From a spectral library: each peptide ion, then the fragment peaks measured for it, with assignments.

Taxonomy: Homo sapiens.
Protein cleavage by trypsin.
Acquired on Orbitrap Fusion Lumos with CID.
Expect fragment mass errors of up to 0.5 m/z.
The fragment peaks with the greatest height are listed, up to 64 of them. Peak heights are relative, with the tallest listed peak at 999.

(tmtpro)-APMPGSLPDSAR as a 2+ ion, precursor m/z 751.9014
304.15 = 15
305.20 = 40
333.10 = 119 <y3+>
348.16 = 113 <a1+>
375.07 = 13
376.20 = 423 <b1+>
420.11 = 70
491.05 = 11
519.17 = 85
528.15 = 34 <y5-NH3+>
545.15 = 55 <y5+>
576.25 = 35 <a3+>
603.42 = 13
604.26 = 187 <b3+>
612.83 = 13
632.28 = 177
633.12 = 10
658.31 = 18
677.93 = 20
689.32 = 25
718.88 = 10
729.90 = 10
730.80 = 18
733.38 = 36
734.18 = 31
735.55 = 14
736.90 = 18
742.84 = 86 <p-H2O++>
745.29 = 15
795.25 = 14
845.31 = 27 <b6+>
899.26 = 226 <y9+>
900.32 = 14 <y9+ isotope>
930.43 = 11
940.36 = 18
958.44 = 98 <b7+>
1030.26 = 17
1109.32 = 10
1127.53 = 999 <y11+>
1170.45 = 165 <b9+>
1198.58 = 31
1270.40 = 19
1271.43 = 14
1273.49 = 31
1328.48 = 24 <b11+>
1341.46 = 68
1342.49 = 152
1343.50 = 64
1344.50 = 50
1345.54 = 115
1346.48 = 159
1347.52 = 88
Reliability: very strong, 99%